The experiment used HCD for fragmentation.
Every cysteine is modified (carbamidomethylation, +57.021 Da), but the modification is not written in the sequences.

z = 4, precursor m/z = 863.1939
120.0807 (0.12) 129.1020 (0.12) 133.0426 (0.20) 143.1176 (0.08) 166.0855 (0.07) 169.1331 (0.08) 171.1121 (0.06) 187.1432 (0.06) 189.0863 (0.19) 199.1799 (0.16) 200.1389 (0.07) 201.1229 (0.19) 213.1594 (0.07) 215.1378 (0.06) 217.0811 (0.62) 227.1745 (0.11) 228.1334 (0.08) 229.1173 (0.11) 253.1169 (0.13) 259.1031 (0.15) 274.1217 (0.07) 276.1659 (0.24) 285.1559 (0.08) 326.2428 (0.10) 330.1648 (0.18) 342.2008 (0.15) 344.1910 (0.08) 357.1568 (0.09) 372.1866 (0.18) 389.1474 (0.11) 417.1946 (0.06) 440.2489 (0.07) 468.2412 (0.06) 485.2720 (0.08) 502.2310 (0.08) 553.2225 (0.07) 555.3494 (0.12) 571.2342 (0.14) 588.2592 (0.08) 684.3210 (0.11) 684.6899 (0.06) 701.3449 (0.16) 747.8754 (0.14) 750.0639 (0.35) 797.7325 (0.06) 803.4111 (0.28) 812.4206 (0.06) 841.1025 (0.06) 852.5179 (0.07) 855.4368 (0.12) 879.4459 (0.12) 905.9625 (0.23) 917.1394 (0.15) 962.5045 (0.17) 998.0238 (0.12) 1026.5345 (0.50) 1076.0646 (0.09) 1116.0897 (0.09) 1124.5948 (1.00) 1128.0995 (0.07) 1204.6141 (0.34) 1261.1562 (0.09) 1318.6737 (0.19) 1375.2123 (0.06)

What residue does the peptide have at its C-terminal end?
Arginine (R).

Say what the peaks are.
y2 +TR	276.1659
y12 2+	747.8754
y14 2+ +SK	855.4368
y15 2+ +T	905.9625
y16 2+ +L	962.5045
y17 2+ +A	998.0238
y18 2+ +G	1026.5345
y18 3+	684.6899
y19 2+ +V	1076.0646
y20 2+ +P	1124.5948
y20 3+	750.0639
y21 2+ +C	1204.6141
y21 3+	803.4111
y22 2+ +I	1261.1562
y22 3+	841.1025
y23 2+ +D	1318.6737
y23 3+	879.4459
y24 2+ +I	1375.2123
y24 3+	917.1394
b2 +SE	217.0811
b3 +L	330.1648
b4 +S	417.1946
b6 +GN	588.2592
b7 +I	701.3449
y20-NH3 2+	1116.0897
b6-NH3	571.2342
b7-NH3	684.3210
a2	189.0863
int. LT-CO	187.1432
int. II-CO	199.1799
int. NI-CO	200.1389
int. LS	201.1229
int. LT	215.1378
int. II	227.1745
int. NI	228.1334
int. ID	229.1173
int. SGN	259.1031
int. IC	274.1217
int. GNI	285.1559
int. IID	342.2008
int. CPV	357.1568
int. LSGN	372.1866
int. DIC	389.1474
int. IDIC	502.2310
Imm-F	120.0807
Imm-C(cam)	133.0426

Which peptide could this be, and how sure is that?
#1 SELSGNIIDICPVGALTSKPYAFTARPWETR | 0.99

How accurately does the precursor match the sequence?
m/z (calc) = 863.1935; error = +0.5 ppm.

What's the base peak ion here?
The ion at m/z 1124.5948 is y20 2+, corresponding to the last 20 residues (PVGALTSKPYAFTARPWETR), charge 2+.